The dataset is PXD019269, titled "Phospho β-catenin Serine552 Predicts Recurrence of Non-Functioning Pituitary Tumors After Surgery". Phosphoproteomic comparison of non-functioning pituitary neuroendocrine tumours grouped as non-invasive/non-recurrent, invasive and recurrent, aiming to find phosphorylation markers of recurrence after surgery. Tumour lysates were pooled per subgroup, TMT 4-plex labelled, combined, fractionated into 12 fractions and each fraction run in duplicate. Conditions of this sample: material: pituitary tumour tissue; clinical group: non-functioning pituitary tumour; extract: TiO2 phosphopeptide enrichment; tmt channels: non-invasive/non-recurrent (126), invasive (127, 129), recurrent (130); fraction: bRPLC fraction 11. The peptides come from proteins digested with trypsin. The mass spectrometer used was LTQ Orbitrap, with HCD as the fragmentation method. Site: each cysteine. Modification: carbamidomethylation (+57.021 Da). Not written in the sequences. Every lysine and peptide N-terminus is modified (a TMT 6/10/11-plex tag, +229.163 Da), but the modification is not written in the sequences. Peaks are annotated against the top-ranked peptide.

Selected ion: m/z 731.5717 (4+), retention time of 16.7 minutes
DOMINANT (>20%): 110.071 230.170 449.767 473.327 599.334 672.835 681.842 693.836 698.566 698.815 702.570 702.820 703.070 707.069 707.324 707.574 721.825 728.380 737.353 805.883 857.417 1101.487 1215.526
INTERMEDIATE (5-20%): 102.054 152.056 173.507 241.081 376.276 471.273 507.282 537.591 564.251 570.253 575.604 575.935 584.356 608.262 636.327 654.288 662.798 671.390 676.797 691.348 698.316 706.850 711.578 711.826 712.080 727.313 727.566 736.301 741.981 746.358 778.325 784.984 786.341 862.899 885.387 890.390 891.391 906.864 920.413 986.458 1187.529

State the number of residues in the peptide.
21 residues in total.

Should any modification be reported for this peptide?
Yes. Reportable: phosphorylation on S18.

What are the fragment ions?
y(1) +K (376.276); y(2) +P (473.327); y(11)(2+) (786.341); y(12)(3+) +H (570.253); y(13)(3+) +N (608.262); b(3) +GPS (471.273); b(4) +Q (599.334); b(5) +E (728.380); b(6) +E (857.417); b(7) +E (986.458); b(8) +D (1101.487); b(9) +N (1215.526); b(10)(2+) +H (676.797); b(14)(2+) (906.864); y(3)-18 (584.356); y(4)-98 (671.390); y(6)-98(2+) (449.767); y(7)-98(2+) (507.282); y(9)-98(2+) (636.327); y(10)-98(2+) (693.836); y(11)-98(2+) (737.353); y(12)-98(2+) (805.883); y(13)-98(2+) (862.899); y(14)-98(2+) (920.413); a(9) (1187.529); precursor-98(4+) (707.069); precursor-17(4+) (727.313); imm. E (102.054); imm. H (110.071); whole tag (230.170); precursor-98(4+)+i (707.324); precursor-98(4+)+2i (707.574); precursor-17(4+)+i (727.566)

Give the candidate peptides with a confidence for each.
GPSQEEEDNHSDEEDRAS(+79.97)EPK
Est. probability: 0.99

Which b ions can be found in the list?
b3, b4, b5, b6, b7, b8, b9, b10 and b14.

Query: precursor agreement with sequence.
The calculated m/z comes out at 731.5712, for an error of +0.6 ppm.

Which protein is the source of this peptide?
Zinc finger CCCH domain-containing protein 18 (ZC3H18, Q86VM9), residues 57 to 77.